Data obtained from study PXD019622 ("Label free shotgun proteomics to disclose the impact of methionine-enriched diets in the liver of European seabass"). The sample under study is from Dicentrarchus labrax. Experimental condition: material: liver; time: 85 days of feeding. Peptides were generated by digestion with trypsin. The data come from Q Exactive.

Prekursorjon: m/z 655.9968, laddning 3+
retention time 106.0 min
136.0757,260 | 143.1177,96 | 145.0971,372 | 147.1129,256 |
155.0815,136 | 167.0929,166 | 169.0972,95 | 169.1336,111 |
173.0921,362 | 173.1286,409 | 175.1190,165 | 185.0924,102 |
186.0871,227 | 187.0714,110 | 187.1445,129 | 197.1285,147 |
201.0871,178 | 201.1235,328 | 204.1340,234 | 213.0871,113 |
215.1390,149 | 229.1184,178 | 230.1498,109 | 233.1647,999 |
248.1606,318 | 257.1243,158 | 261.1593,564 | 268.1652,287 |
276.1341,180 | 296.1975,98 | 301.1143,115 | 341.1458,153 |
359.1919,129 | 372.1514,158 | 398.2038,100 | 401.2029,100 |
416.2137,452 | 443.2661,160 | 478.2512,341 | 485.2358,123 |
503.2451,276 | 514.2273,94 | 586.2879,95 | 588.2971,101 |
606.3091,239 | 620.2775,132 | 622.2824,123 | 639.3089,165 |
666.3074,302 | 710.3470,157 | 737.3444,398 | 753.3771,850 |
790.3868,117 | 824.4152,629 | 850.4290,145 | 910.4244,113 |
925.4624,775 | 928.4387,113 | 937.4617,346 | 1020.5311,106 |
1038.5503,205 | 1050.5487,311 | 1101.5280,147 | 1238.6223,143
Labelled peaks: 145.0971 is a2, 147.1129 is y1, 155.0815 is b2-H2O, 173.0921 is b2, 186.0871 is int(AN), 187.0714 is int(DA), 187.1445 is int(TI-CO), 197.1285 is int(TI-H2O), 201.0871 is int(AE), 201.1235 is int(ID-CO), 215.1390 is int(TI), 229.1184 is int(ID), 230.1498 is y2-H2O, 248.1606 is y2, 257.1243 is int(ANA), 268.1652 is b3-H2O, 276.1341 is int(FQ), 301.1143 is int(DAN), 359.1919 is y3-H2O, 372.1514 is int(DANA), 401.2029 is b4, 478.2512 is y4, 586.2879 is b6, 588.2971 is y5-H2O, 606.3091 is y5, 639.3089 is b7-H2O, 710.3470 is b8-H2O, 753.3771 is y6, 824.4152 is y7, 910.4244 is b10-H2O, 925.4624 is y8, 928.4387 is b10, 1020.5311 is y9-H2O, 1038.5503 is y9, 1238.6223 is y11
Sequence: ATIDANAAAELTAFQTETK, probability 99%
Formula: C84H136N22O32
Theoretical neutral mass: 1964.9691 Da
Explained intensity: 55%
Precursor neutral mass: 1964.969 Da
Order taken from the database: A1-T2, I3-D4, A5-N6, A9-E10, T16-E17